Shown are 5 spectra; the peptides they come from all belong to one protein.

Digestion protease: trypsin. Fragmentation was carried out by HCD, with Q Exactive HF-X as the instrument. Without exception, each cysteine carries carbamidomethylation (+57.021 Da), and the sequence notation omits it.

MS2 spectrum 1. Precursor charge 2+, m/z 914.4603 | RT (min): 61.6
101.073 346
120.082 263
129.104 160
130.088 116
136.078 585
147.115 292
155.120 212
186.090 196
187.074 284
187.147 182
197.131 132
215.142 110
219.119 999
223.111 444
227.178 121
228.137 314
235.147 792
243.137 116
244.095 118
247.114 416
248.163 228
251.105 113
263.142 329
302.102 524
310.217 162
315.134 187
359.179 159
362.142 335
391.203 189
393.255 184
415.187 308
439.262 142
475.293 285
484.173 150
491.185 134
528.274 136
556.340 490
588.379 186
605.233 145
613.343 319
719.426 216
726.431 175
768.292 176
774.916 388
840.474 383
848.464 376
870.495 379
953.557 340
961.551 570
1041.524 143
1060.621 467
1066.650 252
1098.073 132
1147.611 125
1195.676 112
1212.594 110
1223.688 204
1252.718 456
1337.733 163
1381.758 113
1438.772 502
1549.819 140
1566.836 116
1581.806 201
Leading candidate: M[Oxidation]VDENYVIEMLNITK, near certain, 99%
Annotation:
101.073 346 unknown
120.082 263 unknown
129.104 160 y1-18
130.088 116 y1-17
136.078 585 imm(Y)
147.115 292 y1
155.120 212 unknown
186.090 196 unknown
187.074 284 unknown
187.147 182 unknown
197.131 132 unknown
215.142 110 unknown
219.119 999 a2
223.111 444 unknown
227.178 121 unknown
228.137 314 unknown
235.147 792 unknown
243.137 116 unknown
244.095 118 unknown
247.114 416 b2
248.163 228 y2
251.105 113 unknown
263.142 329 unknown
302.102 524 unknown
310.217 162 unknown
315.134 187 unknown
359.179 159 int. MLN
362.142 335 b3
391.203 189 unknown
393.255 184 unknown
415.187 308 unknown
439.262 142 unknown
475.293 285 y4
484.173 150 unknown
491.185 134 b4
528.274 136 unknown
556.340 490 unknown
588.379 186 y5
605.233 145 b5
613.343 319 unknown
719.426 216 y6
726.431 175 unknown
768.292 176 b6
774.916 388 unknown
840.474 383 unknown
848.464 376 y7
870.495 379 unknown
953.557 340 unknown
961.551 570 y8
1041.524 143 unknown
1060.621 467 y9
1066.650 252 unknown
1098.073 132 unknown
1147.611 125 unknown
1195.676 112 unknown
1212.594 110 unknown
1223.688 204 y10
1252.718 456 unknown
1337.733 163 y11
1381.758 113 unknown
1438.772 502 unknown
1549.819 140 unknown
1566.836 116 unknown
1581.806 201 y13
Probable co-eluting peptide: YVQGEGELLNLGYFVK (2+, m/z 914.99): 263.14 b2; 391.20 b3; 393.26 y3; 613.34 y5; 726.43 y6; 840.47 y7; 953.56 y8; 1066.65 y9; 1252.72 y11; 1381.76 y12; 1438.77 y13; 1566.84 y14

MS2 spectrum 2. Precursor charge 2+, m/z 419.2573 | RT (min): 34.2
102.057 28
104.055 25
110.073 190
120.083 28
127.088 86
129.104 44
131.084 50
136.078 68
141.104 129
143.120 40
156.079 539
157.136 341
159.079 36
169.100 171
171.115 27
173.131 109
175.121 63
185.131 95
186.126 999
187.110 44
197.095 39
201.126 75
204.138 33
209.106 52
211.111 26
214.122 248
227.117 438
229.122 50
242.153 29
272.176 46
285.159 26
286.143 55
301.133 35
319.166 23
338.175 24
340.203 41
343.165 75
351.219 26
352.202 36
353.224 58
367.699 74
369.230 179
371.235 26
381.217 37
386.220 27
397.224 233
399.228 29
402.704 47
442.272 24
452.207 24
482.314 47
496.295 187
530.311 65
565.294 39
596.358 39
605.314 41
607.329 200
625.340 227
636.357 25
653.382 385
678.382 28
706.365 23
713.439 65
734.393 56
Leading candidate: AIGNLPPR, near certain, 99%
Annotation:
102.057 28 unknown
104.055 25 unknown
110.073 190 unknown
120.083 28 unknown
127.088 86 unknown
129.104 44 unknown
131.084 50 unknown
136.078 68 unknown
141.104 129 unknown
143.120 40 unknown
156.079 539 unknown
157.136 341 a2
159.079 36 unknown
169.100 171 unknown
171.115 27 unknown
173.131 109 unknown
175.121 63 y1
185.131 95 b2
186.126 999 unknown
187.110 44 unknown
197.095 39 unknown
201.126 75 unknown
204.138 33 unknown
209.106 52 unknown
211.111 26 unknown
214.122 248 unknown
227.117 438 unknown
229.122 50 unknown
242.153 29 b3
272.176 46 y2
285.159 26 unknown
286.143 55 unknown
301.133 35 unknown
319.166 23 unknown
338.175 24 unknown
340.203 41 unknown
343.165 75 unknown
351.219 26 y3-18
352.202 36 y3-17
353.224 58 unknown
367.699 74 unknown
369.230 179 y3
371.235 26 unknown
381.217 37 unknown
386.220 27 unknown
397.224 233 unknown
399.228 29 unknown
402.704 47 unknown
442.272 24 unknown
452.207 24 unknown
482.314 47 y4
496.295 187 unknown
530.311 65 unknown
565.294 39 unknown
596.358 39 y5
605.314 41 unknown
607.329 200 unknown
625.340 227 unknown
636.357 25 y6-17
653.382 385 y6
678.382 28 unknown
706.365 23 unknown
713.439 65 unknown
734.393 56 unknown

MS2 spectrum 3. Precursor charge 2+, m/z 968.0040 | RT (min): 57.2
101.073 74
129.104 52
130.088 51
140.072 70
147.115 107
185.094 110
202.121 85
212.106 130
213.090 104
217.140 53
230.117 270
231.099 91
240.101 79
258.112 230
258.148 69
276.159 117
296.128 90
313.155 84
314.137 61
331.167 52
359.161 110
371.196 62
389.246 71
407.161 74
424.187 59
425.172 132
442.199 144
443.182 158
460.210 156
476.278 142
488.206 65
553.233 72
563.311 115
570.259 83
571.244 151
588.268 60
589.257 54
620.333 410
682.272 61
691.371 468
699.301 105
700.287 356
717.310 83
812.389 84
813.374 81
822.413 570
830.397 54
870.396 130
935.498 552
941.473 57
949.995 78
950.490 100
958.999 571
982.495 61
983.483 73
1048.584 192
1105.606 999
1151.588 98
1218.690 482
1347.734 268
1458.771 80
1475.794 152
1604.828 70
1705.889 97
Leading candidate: QTTEQELGLLMAGSSLEK, near certain, 99%
Annotation:
101.073 74 a1
129.104 52 y1-18
130.088 51 y1-17
140.072 70 unknown
147.115 107 y1
185.094 110 unknown
202.121 85 a2
212.106 130 b2-18
213.090 104 b2-17
217.140 53 unknown
230.117 270 b2
231.099 91 int. TE
240.101 79 int. EQ-18
258.112 230 int. EQ
258.148 69 y2-18
276.159 117 y2
296.128 90 unknown
313.155 84 b3-18
314.137 61 b3-17
331.167 52 b3
359.161 110 int. TEQ
371.196 62 int. QEL
389.246 71 y3
407.161 74 unknown
424.187 59 unknown
425.172 132 unknown
442.199 144 b4-18
443.182 158 b4-17
460.210 156 b4
476.278 142 y4
488.206 65 int. TEQE
553.233 72 unknown
563.311 115 y5
570.259 83 b5-18
571.244 151 b5-17
588.268 60 b5
589.257 54 unknown
620.333 410 y6
682.272 61 unknown
691.371 468 y7
699.301 105 b6-18
700.287 356 b6-17
717.310 83 b6
812.389 84 b7-18
813.374 81 b7-17
822.413 570 y8
830.397 54 b7
870.396 130 b8-17
935.498 552 y9
941.473 57 unknown
949.995 78 unknown
950.490 100 unknown
958.999 571 prec-18(2+)
982.495 61 b9-18
983.483 73 b9-17
1048.584 192 y10
1105.606 999 y11
1151.588 98 unknown
1218.690 482 y12
1347.734 268 y13
1458.771 80 y14-17
1475.794 152 y14
1604.828 70 y15
1705.889 97 y16

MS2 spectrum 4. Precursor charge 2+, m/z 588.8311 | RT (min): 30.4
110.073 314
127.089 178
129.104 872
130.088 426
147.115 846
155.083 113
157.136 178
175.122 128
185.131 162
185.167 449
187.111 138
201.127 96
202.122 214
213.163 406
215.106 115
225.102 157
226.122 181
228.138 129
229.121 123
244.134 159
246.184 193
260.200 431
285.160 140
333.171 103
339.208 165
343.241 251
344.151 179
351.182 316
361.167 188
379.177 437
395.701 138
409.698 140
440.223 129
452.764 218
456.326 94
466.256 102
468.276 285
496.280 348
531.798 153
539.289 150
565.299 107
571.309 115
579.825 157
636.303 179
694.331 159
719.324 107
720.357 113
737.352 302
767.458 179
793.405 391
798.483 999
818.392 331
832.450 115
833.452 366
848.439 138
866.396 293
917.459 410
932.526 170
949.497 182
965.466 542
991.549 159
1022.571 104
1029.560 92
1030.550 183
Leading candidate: GPSHPENVVLK, near certain, 99%
Annotation:
110.073 314 imm(H)
127.089 178 a2
129.104 872 y1-18
130.088 426 y1-17
147.115 846 y1
155.083 113 b2
157.136 178 unknown
175.122 128 unknown
185.131 162 unknown
185.167 449 unknown
187.111 138 unknown
201.127 96 unknown
202.122 214 unknown
213.163 406 unknown
215.106 115 unknown
225.102 157 unknown
226.122 181 unknown
228.138 129 unknown
229.121 123 unknown
244.134 159 unknown
246.184 193 unknown
260.200 431 y2
285.160 140 unknown
333.171 103 unknown
339.208 165 unknown
343.241 251 unknown
344.151 179 unknown
351.182 316 a4
361.167 188 b4-18
379.177 437 b4
395.701 138 unknown
409.698 140 b8(2+)
440.223 129 int. PENV
452.764 218 unknown
456.326 94 unknown
466.256 102 unknown
468.276 285 y8(2+)
496.280 348 unknown
531.798 153 unknown
539.289 150 int. PENVV
565.299 107 unknown
571.309 115 unknown
579.825 157 prec-18(2+)
636.303 179 unknown
694.331 159 unknown
719.324 107 b7
720.357 113 unknown
737.352 302 unknown
767.458 179 unknown
793.405 391 unknown
798.483 999 y7
818.392 331 b8
832.450 115 unknown
833.452 366 unknown
848.439 138 unknown
866.396 293 unknown
917.459 410 b9
932.526 170 unknown
949.497 182 unknown
965.466 542 unknown
991.549 159 unknown
1022.571 104 y9
1029.560 92 unknown
1030.550 183 b10
Probable co-eluting peptide: IVVETGTSSER (2+, m/z 589.32): 175.12 y1; 213.16 b2; 636.30 y6; 737.35 y7; 866.40 y8; 965.47 y9

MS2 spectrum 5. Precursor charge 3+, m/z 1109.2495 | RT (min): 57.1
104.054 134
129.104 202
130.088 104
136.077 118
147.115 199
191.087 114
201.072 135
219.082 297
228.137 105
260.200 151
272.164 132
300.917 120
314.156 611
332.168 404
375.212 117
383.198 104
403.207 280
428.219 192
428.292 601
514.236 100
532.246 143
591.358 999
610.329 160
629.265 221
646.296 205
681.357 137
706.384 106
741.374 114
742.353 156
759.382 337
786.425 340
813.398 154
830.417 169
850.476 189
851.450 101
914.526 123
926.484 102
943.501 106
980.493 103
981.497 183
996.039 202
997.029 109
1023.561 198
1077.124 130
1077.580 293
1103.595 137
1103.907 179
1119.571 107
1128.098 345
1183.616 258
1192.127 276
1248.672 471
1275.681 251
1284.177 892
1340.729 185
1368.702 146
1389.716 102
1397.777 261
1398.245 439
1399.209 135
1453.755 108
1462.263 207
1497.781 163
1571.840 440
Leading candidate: MSLAENIALQTYYQKPLSNHGFLDYPAIK, near certain, 99%
Annotation:
104.054 134 imm(M)
129.104 202 y1-18
130.088 104 y1-17
136.077 118 imm(Y)
147.115 199 y1
191.087 114 a2
201.072 135 b2-18
219.082 297 b2
228.137 105 int. NI
260.200 151 y2
272.164 132 int. SLA
300.917 120 unknown
314.156 611 b3-18
332.168 404 b3
375.212 117 a4
383.198 104 unknown
403.207 280 b4
428.219 192 int. LAEN
428.292 601 y4
514.236 100 b5-18
532.246 143 b5
591.358 999 y5
610.329 160 unknown
629.265 221 b6-17
646.296 205 b6
681.357 137 y12(2+)
706.384 106 y6
741.374 114 b7-18
742.353 156 b7-17
759.382 337 b7
786.425 340 y14(2+)
813.398 154 b8-17
830.417 169 b8
850.476 189 y15(2+)
851.450 101 unknown
914.526 123 unknown
926.484 102 b16(2+)
943.501 106 b9
980.493 103 unknown
981.497 183 unknown
996.039 202 y17(2+)
997.029 109 unknown
1023.561 198 y9
1077.124 130 unknown
1077.580 293 y18(2+)
1103.595 137 unknown
1103.907 179 unknown
1119.571 107 y19-17(2+)
1128.098 345 y19(2+)
1183.616 258 y20-17(2+)
1192.127 276 y20(2+)
1248.672 471 y21(2+)
1275.681 251 y22-17(2+)
1284.177 892 y22(2+)
1340.729 185 y23(2+)
1368.702 146 unknown
1389.716 102 unknown
1397.777 261 unknown
1398.245 439 unknown
1399.209 135 unknown
1453.755 108 y25-17(2+)
1462.263 207 y25(2+)
1497.781 163 y26(2+)
1571.840 440 y14

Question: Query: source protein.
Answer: ABC transporter ATP-binding protein (RAK27_09340, A0AAW9K6I4, Carnobacterium maltaromaticum).

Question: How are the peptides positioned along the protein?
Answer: MVDENYVIEMLNITK (1-15), GPSHPENVVLK (251-261), AIGNLPPR (323-330), MSLAENIALQTYYQKPLSNHGFLDYPAIK (353-381), QTTEQELGLLMAGSSLEK (490-507).

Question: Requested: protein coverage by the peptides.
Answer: 15% of the protein: 81 of 527 residues.